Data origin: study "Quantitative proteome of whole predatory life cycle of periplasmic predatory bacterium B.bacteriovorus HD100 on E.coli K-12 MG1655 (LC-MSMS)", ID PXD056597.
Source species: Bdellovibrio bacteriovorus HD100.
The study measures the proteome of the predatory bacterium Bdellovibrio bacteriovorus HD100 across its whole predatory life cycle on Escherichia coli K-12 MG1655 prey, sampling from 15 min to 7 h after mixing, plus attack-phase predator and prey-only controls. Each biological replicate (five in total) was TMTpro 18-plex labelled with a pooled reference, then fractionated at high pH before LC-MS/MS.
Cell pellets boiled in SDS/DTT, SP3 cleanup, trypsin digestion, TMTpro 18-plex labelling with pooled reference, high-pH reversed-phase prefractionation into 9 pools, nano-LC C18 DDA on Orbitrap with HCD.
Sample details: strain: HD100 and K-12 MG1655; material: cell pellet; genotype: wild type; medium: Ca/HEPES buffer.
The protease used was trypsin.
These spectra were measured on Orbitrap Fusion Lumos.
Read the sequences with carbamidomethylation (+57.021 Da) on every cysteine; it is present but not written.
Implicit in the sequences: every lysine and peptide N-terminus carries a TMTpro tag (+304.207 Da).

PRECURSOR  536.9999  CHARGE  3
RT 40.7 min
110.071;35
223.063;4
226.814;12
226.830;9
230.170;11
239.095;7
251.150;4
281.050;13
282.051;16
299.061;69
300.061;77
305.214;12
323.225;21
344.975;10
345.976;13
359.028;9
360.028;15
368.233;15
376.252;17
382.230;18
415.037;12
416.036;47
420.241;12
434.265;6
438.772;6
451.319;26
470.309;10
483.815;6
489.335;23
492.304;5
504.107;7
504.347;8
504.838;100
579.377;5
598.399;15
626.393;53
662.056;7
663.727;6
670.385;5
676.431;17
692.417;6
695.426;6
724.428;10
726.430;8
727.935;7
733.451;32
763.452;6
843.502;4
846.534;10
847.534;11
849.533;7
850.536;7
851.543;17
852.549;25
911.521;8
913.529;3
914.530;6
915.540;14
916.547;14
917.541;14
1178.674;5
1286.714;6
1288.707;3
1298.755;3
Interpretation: ALHHLGPQK - firm, 99%
Modifications: only the fixed ones
Elemental formula: C61[13C]14H123N17[15N]4O17
Calculated mass: 1607.9757 Da
Error: +1.4 ppm
Backbone bonds with an ion: 8 of 8
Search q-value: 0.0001
Protein's organism: Bdellovibrio bacteriovorus
Observed mass: 1607.978 Da
Order not shown by the fragments: none
Peaks accounted for:
b3 626.39
immonium H 110.07
y4 733.45
y1 451.32
b2 489.34
b4++ 382.23
b1 376.25
y3 676.43
a3 598.40
b6-H2O iso1 916.55
b6-H2O 915.54
tag ion 305.21
y5 846.53
b5++ 438.77
b4 763.45
y6++ 492.30
y2 579.38